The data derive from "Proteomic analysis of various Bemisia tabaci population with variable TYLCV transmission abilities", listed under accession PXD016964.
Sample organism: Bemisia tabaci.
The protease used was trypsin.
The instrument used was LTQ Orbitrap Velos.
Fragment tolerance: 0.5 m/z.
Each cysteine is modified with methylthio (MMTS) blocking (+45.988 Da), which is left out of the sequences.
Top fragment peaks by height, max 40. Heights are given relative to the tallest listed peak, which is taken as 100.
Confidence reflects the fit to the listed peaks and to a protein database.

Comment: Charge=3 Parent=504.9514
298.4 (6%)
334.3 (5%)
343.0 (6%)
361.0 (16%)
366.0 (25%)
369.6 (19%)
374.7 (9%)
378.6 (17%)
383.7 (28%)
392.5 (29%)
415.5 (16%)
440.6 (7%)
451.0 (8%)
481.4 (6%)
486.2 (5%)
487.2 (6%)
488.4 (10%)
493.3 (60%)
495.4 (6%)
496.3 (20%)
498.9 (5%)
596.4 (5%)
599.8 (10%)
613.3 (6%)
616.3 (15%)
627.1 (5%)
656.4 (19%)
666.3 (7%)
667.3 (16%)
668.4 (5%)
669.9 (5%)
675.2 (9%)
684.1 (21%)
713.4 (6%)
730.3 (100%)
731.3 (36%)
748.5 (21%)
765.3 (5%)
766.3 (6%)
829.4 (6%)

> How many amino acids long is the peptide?
Residues: 13.

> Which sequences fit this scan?
  QKQLDAVNQDLLK - 99%

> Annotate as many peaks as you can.
y4: 488.4
y5: 616.3
y6: 730.3
y6^2+: 366.0
y7: 829.4
y7^2+: 415.5
y8^2+: 451.0
b5: 613.3
b6^2+: 343.0
b7^2+: 392.5
y6-NH3: 713.4
b6-H2O: 666.3
b7-NH3: 766.3
y6 M+1: 731.3

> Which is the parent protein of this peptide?
Oligomycin sensitivity conferral protein (BEMITA_LOCUS4477, A0A9P0A8A5), residues 47 to 59.

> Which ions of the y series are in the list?
y4, y5, y6, y7 and y8.